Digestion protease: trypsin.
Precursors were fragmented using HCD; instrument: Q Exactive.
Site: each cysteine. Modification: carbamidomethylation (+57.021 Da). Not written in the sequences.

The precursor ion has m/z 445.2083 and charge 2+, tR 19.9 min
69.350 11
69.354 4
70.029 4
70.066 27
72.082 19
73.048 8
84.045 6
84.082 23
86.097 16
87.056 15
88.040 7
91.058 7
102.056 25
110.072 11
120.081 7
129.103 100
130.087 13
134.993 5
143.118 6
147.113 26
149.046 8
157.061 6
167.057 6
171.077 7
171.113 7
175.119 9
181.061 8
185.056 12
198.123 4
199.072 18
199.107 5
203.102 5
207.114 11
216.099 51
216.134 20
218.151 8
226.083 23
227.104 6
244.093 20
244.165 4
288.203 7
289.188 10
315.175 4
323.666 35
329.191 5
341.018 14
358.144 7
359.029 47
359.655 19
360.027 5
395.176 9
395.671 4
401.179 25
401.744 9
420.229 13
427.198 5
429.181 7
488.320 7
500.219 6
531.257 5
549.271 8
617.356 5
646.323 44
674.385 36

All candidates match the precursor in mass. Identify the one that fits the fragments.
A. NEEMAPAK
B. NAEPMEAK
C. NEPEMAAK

Choice C (NEPEMAAK).

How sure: confident, 99%
Labelled peaks: y1 +K = 147.113; y2 +A = 218.151; y3 +A = 289.188; y4 +M = 420.229; y5 +E = 549.271; y6 +P = 646.323; y6^2 = 323.666; b2 +NE = 244.093; y1-H2O = 129.103; y1-NH3 = 130.087; y5-H2O = 531.257; b2-H2O = 226.083; a1 = 87.056; a2 = 216.099; internal PEM = 358.144; internal PEMA = 429.181; internal PEMAA = 500.219; imm(P) = 70.066; imm(E-H2O) = 84.045; imm(K-NH3) = 84.082; imm(E) = 102.056